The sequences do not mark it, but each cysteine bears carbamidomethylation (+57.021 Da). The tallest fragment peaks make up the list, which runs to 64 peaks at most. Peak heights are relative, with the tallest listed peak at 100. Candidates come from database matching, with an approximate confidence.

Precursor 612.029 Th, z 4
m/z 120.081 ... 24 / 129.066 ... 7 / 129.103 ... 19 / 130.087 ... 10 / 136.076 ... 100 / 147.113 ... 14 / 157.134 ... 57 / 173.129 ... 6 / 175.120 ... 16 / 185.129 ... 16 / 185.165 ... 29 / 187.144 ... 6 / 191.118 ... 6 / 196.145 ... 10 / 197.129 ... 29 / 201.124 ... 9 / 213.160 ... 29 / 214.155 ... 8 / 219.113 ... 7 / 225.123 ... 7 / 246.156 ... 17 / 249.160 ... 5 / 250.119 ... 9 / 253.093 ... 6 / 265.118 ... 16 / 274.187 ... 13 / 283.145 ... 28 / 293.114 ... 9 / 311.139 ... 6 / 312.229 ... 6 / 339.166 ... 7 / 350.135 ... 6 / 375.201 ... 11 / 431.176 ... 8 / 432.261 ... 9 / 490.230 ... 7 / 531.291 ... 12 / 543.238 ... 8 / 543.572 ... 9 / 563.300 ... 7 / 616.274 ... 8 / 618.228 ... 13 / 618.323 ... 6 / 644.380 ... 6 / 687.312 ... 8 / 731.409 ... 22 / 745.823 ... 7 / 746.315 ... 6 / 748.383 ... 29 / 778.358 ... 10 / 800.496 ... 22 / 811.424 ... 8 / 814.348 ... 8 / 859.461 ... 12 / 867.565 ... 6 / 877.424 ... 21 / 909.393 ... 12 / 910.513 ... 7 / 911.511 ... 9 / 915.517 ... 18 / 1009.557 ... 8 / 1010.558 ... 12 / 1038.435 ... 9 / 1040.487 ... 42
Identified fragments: 175.120 is y1 +R, 246.156 is y2 +A, 375.201 is y3 +E, 490.230 is y4 +D, 618.323 is y5 +K, 778.358 is y6 +C, 909.393 is y7 +M, 1038.435 is y8 +E, 745.823 is y12++, 814.348 is y13++ +H, 543.238 is y13+++, 225.123 is b2-NH3, 339.166 is b3-NH3, 616.274 is b5-H2O, 687.312 is b6-H2O, 214.155 is a2, 350.135 is int. YDA, 136.076 is Imm-Y, 543.572 is y13+++ isotope
Proposed sequence: QLNYDAIHDTVHEMCKDEAR (99%)
Modifications: only the fixed ones; Formula: C101H157N31O36S2; Theoretical neutral mass: 2444.0849 Da; Matched intensity: 29%; Bonds covered: 10 of 19; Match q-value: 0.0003; Precursor neutral mass: 2444.087 Da; Order not shown by the fragments: Q1-I7, D9-H12

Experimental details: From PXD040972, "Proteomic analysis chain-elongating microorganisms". Sample conditions: organism: Clostridium kluyveri-dominated enrichment culture; material: cell pellet; medium: mineral medium. Enzyme: trypsin. Fragmentation was carried out by HCD, with Q Exactive as the instrument.